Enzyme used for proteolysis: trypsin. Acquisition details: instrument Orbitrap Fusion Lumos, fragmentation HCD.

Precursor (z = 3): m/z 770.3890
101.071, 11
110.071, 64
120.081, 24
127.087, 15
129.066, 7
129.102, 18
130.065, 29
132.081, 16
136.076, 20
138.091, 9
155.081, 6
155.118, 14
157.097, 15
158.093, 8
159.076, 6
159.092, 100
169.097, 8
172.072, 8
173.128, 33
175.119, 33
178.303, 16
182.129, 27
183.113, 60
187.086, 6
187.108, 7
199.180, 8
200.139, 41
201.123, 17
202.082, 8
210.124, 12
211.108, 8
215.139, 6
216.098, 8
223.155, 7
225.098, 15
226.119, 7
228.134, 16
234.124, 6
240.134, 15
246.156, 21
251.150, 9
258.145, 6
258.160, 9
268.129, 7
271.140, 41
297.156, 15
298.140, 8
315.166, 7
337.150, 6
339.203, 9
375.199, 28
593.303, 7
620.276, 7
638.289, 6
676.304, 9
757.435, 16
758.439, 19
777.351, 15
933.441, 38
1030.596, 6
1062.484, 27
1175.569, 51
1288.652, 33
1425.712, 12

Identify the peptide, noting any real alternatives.
VGNISAGPTSHLLEGVTWDEAR (prob. 99%)

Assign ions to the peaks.
immonium W = 159.09; immonium H = 110.07; int(IS-H2O) = 183.11; y(10) = 1175.57; b(3) = 271.14; int(NI-CO) = 200.14; y(8) = 933.44; y(1) = 175.12; int(IS-CO) = 173.13; y(11) = 1288.65; y(3) = 375.20; y(9) = 1062.48; y(2) = 246.16; a(2) = 129.10; int(IS) = 201.12; int(NI) = 228.13; int(GVT-H2O) = 240.13; int(NIS-H2O) = 297.16; int(GP-CO) = 127.09; y(6) = 777.35; b(2) = 157.10; int(SH) = 225.10; y(12) = 1425.71; int(AG-CO) = 101.07; y(5) = 676.30; int(HL) = 251.15; int(SAG) = 216.10; y(1)-NH3 = 158.09; int(GN) = 172.07; int(HL-CO) = 223.16; int(AGP) = 226.12; int(NIS) = 315.17; int(AG) = 129.07; int(SA) = 159.08; int(GP) = 155.08; int(GVT) = 258.15

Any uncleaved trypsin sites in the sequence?
The peptide contains none.

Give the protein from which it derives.
Class II aldolase/adducin N-terminal domain-containing protein (O3P69_017612, A0AAW0TXE0), residues 519 to 540.

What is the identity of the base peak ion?
What appears at m/z 159.092 is immonium W, namely the immonium ion of tryptophan.

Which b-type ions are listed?
b2 and b3.